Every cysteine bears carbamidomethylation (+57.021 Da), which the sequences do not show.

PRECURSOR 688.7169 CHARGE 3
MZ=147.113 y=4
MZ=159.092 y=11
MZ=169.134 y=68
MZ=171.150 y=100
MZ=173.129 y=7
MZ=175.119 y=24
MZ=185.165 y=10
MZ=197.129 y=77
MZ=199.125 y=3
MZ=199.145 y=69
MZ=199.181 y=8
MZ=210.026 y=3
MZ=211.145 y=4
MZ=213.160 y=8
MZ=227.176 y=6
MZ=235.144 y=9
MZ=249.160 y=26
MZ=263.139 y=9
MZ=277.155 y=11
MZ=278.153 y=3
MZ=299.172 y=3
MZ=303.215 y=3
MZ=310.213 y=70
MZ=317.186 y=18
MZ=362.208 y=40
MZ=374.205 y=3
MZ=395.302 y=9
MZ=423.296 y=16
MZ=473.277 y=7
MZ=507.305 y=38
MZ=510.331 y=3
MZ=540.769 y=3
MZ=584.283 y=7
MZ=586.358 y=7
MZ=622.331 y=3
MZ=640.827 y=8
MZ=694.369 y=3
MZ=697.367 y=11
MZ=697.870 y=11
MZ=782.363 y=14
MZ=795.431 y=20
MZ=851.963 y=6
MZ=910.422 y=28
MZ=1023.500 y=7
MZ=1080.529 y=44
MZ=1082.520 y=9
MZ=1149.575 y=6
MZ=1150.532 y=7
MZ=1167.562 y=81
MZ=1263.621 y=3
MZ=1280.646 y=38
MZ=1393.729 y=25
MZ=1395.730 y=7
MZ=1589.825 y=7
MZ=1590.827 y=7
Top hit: VVYLPVLLSGIQCDGFKR (prob. 0.99)
PTMs: only the fixed ones
Precursor error: +2.5 ppm
Explained intensity: 89%
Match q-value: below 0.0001
Source protein: Nuclease and tudor domain-containing protein (BN1205_035920, B9PNS2)
Precursor neutral mass: 2063.129 Da
Order not shown by the fragments: P5-V6, G15-F16
Labelled peaks: y_1 = 175.119, y_2 = 303.215, y_4 = 507.305, y_5 = 622.331, y_6 = 782.363, y_7 = 910.422, y_8 = 1023.500, y_9 = 1080.529, y_9++ = 540.769, y_10 = 1167.562, y_10++ = 584.283, y_11 = 1280.646, y_11++ = 640.827, y_12 = 1393.729, y_12++ = 697.367, y_14++ = 795.431, b_2 = 199.145, b_3 = 362.208, y_10-NH3 = 1150.532, y_11-NH3 = 1263.621, a_2 = 171.150, int PV-CO = 169.134, int VL-CO = 185.165, int PV = 197.129, int LL-CO = 199.181, int LP = 211.145, int VL = 213.160, int LL = 227.176, int VY-CO = 235.144, int YL-CO = 249.160, int VY = 263.139, int YL = 277.155, int GIQ = 299.172, int LPV = 310.213, int YLP = 374.205, int LPVL = 423.296, int VYLP = 473.277, int PVLLS = 510.331, y_12++ isotope = 697.870

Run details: The analysed material came from Toxoplasma gondii RH. Sample details: strain: RH; material: tachyzoites (purified from human foreskin fibroblasts); treatment: biotin 160 µM; time: 18 h; medium: D10 medium on human foreskin fibroblasts; extract: streptavidin pull-down of biotinylated proteins, on-bead trypsin digest. Proteolytic enzyme: trypsin. Source instrument: Q Exactive.